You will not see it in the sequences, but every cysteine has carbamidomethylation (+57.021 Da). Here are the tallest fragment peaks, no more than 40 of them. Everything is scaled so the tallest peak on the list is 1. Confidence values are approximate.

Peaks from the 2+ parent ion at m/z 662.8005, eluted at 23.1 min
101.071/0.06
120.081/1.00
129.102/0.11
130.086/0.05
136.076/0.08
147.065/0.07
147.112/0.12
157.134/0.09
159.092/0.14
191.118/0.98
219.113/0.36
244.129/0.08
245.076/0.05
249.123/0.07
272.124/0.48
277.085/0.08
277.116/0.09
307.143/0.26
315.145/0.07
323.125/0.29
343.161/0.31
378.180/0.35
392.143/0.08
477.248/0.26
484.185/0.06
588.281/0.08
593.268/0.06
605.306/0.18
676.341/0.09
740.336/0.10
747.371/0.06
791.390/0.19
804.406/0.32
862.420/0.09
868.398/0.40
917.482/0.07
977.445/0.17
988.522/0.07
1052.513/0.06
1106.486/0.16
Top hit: AFEDAWQVACK
How sure: secure
Lower-ranked matches: n/a
Mods: only the fixed ones; Cleavages seen: 9 of 10; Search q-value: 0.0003; Neutral mass: 1323.586 Da
Ions assigned: y1 147.112, y2 307.143, y3 378.180, y4 477.248, y5 605.306, y6 791.390, y7 862.420, y8 977.445, y9 1106.486, b2 219.113, y1-H2O 129.102, y1-NH3 130.086, y5-NH3 588.281, a2 191.118, int. ED 245.076, int. FE-CO 249.123, int. FE 277.116, int. WQ 315.145, int. FED 392.143, Imm-Q 101.071, Imm-F 120.081, Imm-W 159.092
Probably co-isolated: DGVAIGAFAAM(+15.99)ER/2 at m/z 662.32, with b3 272.124, b4 343.161, y5 593.268, y6 740.336, y8 868.398, y10 1052.513

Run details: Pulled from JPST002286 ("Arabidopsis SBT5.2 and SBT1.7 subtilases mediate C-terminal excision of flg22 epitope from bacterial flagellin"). Sample details: organism: Arabidopsis thaliana; strain: Columbia; material: native 2D gel piece of submerged culture medium; genotype: wild type; medium: B5 liquid medium with 1% sucrose; extract: in-gel Lys-C/trypsin digest. Enzyme: trypsin. Tandem mass spectra were obtained on Q Exactive by means of HCD fragmentation.